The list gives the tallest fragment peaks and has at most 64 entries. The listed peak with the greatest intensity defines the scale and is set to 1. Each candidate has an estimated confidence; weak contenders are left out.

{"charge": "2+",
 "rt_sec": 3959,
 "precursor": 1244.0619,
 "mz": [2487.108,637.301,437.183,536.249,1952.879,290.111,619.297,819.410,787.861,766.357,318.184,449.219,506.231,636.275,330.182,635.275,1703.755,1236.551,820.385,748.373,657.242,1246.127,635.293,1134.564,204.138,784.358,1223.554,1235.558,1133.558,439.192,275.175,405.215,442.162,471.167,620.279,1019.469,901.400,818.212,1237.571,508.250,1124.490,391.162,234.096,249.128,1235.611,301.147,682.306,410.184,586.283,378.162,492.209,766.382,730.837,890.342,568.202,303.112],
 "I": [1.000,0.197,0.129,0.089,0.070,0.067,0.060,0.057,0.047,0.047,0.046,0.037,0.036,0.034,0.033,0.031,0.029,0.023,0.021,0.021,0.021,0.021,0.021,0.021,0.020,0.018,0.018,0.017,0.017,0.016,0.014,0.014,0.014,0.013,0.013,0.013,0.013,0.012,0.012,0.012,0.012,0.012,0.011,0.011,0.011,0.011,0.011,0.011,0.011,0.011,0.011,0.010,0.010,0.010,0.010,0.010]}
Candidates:
1) (+27.99)-GFGFVTFENPDDAKDALEGMNGK (confidence 90%)
Chemical formula: C109H159N27O38S
Precursor error: +1.3 ppm
Measured neutral mass: 2486.109 Da
Fragment ions: 204.138: y2, 290.111: b3, 301.147: y3-17, 303.112: internal GMN, 391.162: internal FEN, 405.215: internal GFVT, 437.183: b4, 449.219: y4, 492.209: internal TFEN, 506.231: y5, 536.249: b5, 619.297: b6-18, 635.275: y6, 637.301: b6, 682.306: y13^2+, 730.837: y14^2+, 748.373: y7, 766.357: b7-18, 784.358: b7, 787.861: y15^2+, 819.410: y8, 1124.490: b10, 1133.558: y11, 1134.564: y11 M+1, 1235.558: parent-17^2+, 1703.755: y16, 2487.108: parent

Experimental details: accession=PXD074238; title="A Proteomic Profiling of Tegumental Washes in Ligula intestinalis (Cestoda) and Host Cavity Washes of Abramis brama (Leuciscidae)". Experimental condition: extract: PBS wash with protease inhibitors. Protein digestion was performed with trypsin. These spectra were measured on timsTOF Pro.